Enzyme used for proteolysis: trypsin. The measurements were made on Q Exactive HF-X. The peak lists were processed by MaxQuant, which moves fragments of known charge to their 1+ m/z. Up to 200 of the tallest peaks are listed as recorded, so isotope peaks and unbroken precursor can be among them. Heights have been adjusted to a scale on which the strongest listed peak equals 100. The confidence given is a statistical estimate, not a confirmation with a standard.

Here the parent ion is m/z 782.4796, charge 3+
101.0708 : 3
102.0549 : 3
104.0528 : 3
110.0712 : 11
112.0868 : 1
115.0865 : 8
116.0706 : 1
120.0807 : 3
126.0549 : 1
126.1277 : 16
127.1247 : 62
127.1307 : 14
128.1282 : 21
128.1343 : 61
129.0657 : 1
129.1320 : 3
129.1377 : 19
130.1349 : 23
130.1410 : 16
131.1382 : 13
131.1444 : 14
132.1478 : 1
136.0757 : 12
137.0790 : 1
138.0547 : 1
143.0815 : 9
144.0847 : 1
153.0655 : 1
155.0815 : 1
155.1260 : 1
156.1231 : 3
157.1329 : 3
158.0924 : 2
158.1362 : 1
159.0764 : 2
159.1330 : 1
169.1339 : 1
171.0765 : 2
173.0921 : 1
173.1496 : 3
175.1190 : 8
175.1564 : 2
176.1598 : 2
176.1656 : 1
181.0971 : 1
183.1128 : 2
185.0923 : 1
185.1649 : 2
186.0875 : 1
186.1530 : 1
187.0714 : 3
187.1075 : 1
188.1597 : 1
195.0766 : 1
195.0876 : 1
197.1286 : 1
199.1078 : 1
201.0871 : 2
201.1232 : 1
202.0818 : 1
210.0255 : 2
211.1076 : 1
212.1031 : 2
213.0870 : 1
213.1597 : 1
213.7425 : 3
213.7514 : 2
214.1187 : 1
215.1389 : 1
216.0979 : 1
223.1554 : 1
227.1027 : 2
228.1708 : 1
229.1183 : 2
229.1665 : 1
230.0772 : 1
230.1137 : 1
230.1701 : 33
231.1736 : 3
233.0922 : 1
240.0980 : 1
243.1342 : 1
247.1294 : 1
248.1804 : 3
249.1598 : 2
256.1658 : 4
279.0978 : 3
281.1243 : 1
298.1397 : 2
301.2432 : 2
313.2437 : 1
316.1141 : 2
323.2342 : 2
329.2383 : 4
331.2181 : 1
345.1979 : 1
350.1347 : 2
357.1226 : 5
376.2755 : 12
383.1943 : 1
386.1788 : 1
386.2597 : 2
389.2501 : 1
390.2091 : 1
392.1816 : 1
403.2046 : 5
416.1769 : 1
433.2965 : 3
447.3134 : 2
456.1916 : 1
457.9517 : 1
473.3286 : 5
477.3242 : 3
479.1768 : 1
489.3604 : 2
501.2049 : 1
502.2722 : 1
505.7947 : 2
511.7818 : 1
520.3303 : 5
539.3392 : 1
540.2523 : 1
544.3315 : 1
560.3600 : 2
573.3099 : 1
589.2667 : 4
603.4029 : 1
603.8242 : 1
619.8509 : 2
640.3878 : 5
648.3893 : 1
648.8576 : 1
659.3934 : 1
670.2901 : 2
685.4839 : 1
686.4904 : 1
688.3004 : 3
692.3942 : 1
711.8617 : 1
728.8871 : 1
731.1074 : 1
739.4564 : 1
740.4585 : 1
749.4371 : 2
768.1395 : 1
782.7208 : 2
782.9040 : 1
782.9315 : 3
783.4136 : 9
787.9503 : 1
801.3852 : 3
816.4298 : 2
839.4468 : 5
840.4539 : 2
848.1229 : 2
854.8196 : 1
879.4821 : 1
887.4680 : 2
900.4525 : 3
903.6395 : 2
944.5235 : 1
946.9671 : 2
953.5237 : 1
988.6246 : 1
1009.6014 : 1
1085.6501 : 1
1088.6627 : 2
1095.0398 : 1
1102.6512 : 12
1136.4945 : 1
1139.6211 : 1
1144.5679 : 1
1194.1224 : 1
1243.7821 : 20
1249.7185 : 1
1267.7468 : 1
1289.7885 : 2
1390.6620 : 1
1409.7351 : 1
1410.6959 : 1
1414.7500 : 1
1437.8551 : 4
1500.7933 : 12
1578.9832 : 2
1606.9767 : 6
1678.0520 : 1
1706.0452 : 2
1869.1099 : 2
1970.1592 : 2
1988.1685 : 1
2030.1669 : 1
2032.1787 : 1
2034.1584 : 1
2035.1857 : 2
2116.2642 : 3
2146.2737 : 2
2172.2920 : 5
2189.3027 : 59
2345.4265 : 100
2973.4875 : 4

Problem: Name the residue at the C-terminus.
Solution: Lysine, K.

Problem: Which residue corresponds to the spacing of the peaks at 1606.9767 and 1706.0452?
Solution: A gap of 99.0685 fits valine (V), residue mass 99.0684.

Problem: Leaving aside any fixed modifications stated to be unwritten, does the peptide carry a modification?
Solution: Yes. On the peptide: a TMT 6/10/11-plex tag on the N-terminus, a TMT 6/10/11-plex tag on K2, a TMT 6/10/11-plex tag on K8 and a TMT 6/10/11-plex tag on K12.

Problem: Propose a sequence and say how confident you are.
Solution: [TMT6plex]-VK[TMT6plex]ETADFK[TMT6plex]VYTK[TMT6plex]
How sure: almost certain

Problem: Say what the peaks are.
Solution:
immonium E	102.0549
immonium F	120.0807
reporter ion	126.1277
reporter ion	127.1247
reporter ion	127.1307
reporter ion	128.1282
reporter ion	128.1343
reporter ion	129.1320
reporter ion	129.1377
reporter ion	130.1349
reporter ion	130.1410
reporter ion	131.1382
reporter ion	131.1444
reporter ion 13C	132.1478
immonium Y	136.0757
immonium Y 13C	137.0790
whole tag	230.1701
whole tag 13C	231.1736
a1	301.2432
b1	329.2383
y1	376.2755
y2	477.3242
y3	640.3878
b2	686.4904
y4	739.4564
b6	1102.6512
y6	1243.7821
b7	1249.7185
a8	1578.9832
b8	1606.9767
a9	1678.0520
b9	1706.0452
b10	1869.1099
b11	1970.1592
parent	2345.4265